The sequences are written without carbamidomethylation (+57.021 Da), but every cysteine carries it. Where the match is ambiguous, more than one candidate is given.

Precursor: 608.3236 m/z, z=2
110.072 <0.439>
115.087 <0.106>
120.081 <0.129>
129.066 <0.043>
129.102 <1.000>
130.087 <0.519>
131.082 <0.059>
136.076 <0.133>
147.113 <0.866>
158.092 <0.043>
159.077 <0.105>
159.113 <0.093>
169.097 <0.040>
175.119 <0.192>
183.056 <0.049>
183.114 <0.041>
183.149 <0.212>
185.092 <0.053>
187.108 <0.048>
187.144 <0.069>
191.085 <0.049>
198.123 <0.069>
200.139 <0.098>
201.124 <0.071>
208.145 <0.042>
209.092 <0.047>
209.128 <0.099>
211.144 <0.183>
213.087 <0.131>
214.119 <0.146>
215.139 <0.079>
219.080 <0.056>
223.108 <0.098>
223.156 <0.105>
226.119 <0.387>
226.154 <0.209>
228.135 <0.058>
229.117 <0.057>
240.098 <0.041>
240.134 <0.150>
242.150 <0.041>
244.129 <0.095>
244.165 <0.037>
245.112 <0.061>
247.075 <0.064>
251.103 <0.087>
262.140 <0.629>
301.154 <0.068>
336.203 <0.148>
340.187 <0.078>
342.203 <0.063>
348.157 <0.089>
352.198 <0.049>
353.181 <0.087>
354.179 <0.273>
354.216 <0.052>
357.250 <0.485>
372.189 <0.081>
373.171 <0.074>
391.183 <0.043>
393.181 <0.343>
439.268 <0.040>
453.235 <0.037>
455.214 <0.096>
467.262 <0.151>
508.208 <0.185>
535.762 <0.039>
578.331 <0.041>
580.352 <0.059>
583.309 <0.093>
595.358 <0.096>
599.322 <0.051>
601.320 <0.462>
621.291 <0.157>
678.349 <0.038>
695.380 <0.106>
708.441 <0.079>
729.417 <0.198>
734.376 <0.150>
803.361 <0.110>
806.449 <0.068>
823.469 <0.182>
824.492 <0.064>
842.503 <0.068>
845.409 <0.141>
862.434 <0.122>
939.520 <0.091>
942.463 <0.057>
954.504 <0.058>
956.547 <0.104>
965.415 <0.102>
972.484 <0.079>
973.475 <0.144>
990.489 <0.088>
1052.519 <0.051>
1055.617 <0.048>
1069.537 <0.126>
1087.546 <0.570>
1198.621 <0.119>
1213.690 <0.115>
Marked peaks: 147.113 is y1 +K; 262.140 is y2 +D; 393.181 is y3 +M; 508.208 is y4 +D; 621.291 is y5 +L; 734.376 is y6 +L; 862.434 is y7 +Q; 990.489 is y8 +Q; 1087.546 is y9 +P; 226.154 is b2 +KP; 354.216 is b3 +Q; 595.358 is b5 +QL; 708.441 is b6 +L; 823.469 is b7 +D; 954.504 is b8 +M; 1069.537 is b9 +D; 129.102 is y1-H2O; 130.087 is y1-NH3; 244.129 is y2-H2O; 245.112 is y2-NH3; 845.409 is y7-NH3; 972.484 is y8-H2O; 973.475 is y8-NH3; 535.762 is y9-NH3 2+; 208.145 is b2-H2O; 209.128 is b2-NH3; 336.203 is b3-H2O; 578.331 is b5-NH3; 806.449 is b7-NH3; 599.322 is precursor-H2O 2+; 342.203 is internal-LLD; 354.179 is internal-PQQ; 467.262 is internal-PQQL
Sequence: KPQQLLDMDK - 99%
Mods: none | Chemical formula: C52H90N14O17S | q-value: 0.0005 | Precursor neutral mass: 1214.633 Da

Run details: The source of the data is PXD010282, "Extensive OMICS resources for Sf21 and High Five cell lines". Organisms in this study: Spodoptera frugiperda and Trichoplusia ni. Proteolytic enzyme: trypsin. Fragments with a clear isotope pattern were recalculated as singly charged ions.